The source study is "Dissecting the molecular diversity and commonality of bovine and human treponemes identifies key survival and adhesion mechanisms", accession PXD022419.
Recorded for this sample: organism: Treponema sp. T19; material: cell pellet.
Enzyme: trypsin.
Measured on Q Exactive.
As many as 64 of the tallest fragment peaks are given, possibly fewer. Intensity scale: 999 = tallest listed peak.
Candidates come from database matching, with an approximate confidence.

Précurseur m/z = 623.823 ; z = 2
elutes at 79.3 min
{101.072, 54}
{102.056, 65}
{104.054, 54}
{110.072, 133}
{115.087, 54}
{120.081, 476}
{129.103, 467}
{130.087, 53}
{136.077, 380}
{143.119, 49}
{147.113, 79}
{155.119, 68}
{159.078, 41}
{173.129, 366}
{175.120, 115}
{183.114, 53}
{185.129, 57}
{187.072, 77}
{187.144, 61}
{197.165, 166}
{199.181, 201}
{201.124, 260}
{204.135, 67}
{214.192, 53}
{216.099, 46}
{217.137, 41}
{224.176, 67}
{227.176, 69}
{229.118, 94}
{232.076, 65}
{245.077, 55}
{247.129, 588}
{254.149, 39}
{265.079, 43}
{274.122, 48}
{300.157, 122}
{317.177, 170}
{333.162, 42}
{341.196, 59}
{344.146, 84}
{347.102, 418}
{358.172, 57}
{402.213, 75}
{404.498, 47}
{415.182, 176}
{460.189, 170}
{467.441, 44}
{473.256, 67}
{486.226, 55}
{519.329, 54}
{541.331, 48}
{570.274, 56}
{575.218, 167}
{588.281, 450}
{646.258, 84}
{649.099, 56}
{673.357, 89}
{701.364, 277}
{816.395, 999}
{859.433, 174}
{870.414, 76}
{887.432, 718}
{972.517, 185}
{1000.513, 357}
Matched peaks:
214.192 → a2
224.176 → b2-H2O
229.118 → y2-H2O
247.129 → y2
300.157 → internal ADL
344.146 → internal DLD
347.102 → internal C(+57.02)AD
402.213 → b3
415.182 → internal ADLD
460.189 → internal IC(+57.02)AD
473.256 → b4
570.274 → b5-H2O
588.281 → b5
701.364 → b6
816.395 → b7
859.433 → a8
870.414 → b8-NH3
887.432 → b8
972.517 → a9
1000.513 → b9
Peptide candidates: {"KIC(+57.02)ADLDALLD": "99%"}
Modified residues: carbamidomethylation on C3; Chemical formula: C53H91N13O19S; Calculated monoisotopic mass: 1245.6275 Da; Share of listed intensity explained: 52%; Backbone bonds with an ion: 7 of 10; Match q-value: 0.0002; Residues whose order the peaks leave open: K1-C3, L10-D11